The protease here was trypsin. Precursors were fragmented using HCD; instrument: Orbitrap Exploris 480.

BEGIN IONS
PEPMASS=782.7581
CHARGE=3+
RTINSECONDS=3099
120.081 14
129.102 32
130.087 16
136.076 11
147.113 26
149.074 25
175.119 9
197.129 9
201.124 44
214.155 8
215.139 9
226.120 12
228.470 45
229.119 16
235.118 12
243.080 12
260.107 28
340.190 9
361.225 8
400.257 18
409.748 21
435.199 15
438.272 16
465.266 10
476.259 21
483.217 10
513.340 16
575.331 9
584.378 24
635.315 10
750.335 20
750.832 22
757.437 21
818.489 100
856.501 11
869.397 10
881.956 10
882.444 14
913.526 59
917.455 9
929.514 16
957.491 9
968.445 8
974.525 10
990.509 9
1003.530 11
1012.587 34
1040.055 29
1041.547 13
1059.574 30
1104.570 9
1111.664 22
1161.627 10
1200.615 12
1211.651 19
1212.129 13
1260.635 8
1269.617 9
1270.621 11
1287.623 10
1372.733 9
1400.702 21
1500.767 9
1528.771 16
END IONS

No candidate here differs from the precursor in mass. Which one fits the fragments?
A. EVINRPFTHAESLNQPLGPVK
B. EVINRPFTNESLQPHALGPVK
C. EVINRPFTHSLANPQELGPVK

B, sequence EVINRPFTNESLQPHALGPVK.

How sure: almost certain
Fragment assignments:
* 818.489 = y8
* 201.124 = a2
* 129.102 = y1-H2O
* 1059.574 = y19^2
* 147.113 = y1
* 584.378 = y6
* 476.259 = internal-LQPH
* 1400.702 = b12
* 409.748 = y8^2
* 400.257 = y4
* 929.514 = y9-NH3
* 229.119 = b2
* 513.340 = y5
* 1528.771 = b13
* 130.087 = y1-NH3
* 120.081 = immonium F
* 226.120 = internal-QP
* 235.118 = internal-PH
* 1200.615 = b10
* 1270.621 = b11-NH3
* 465.266 = y9-NH3^2
* 881.956 = b15^2
* 635.315 = b11-H2O^2
* 1287.623 = b11
* 1372.733 = y13-NH3
* 1269.617 = b11-H2O
* 917.455 = b16^2
* 197.129 = internal-PV
* 361.225 = y7^2